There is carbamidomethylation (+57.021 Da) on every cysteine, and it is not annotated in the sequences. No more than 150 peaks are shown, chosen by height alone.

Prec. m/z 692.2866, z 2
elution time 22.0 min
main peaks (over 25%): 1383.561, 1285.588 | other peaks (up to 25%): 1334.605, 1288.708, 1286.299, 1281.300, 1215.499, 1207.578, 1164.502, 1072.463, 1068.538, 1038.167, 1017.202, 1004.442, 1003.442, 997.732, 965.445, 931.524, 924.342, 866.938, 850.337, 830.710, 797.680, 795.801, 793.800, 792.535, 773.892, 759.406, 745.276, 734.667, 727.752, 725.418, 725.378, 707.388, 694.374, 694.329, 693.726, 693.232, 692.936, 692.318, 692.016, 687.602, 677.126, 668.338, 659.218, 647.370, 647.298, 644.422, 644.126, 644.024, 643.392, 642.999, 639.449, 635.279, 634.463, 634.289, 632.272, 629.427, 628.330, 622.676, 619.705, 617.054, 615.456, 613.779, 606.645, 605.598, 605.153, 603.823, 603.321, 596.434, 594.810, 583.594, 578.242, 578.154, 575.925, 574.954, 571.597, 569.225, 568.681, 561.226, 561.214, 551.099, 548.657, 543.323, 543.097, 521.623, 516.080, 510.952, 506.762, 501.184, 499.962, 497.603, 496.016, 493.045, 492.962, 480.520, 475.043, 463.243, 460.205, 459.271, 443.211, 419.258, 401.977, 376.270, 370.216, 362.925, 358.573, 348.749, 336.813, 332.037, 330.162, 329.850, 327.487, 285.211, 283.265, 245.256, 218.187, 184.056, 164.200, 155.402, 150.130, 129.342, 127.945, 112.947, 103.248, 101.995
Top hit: S[+79.9663]RGPT[+79.9663]PPAMGPR
Match confidence: highly likely
Runners-up: -
Modified residues: phosphorylation on S1 and phosphorylation on T5 | Formula: C51H88N18O21P2S | Explained intensity: 30% | Backbone bonds with an ion: 4 of 11 | Protein match: MAP7 domain-containing protein 1 (MAP7D1, Q3KQU3) | Residues: 93-104 | Taxon: Homo sapiens | Observed mass: 1382.559 Da
Marked peaks: [(628.33, "y6"), (725.38, "y7"), (1003.44, "y9"), (924.34, "b8"), (443.21, "y4-NH3"), (561.21, "b5-H3PO4"), (1383.56, "precursor"), (1004.44, "y9 M+1")]

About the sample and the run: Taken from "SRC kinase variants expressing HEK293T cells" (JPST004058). The biological source of the sample is Homo sapiens. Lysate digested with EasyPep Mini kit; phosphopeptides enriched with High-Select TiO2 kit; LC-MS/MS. Sample conditions: strain: HEK293T; material: cell lysate; extract: TiO2 phosphopeptide enrichment; genotype: GFP only (control). Protein cleavage by trypsin.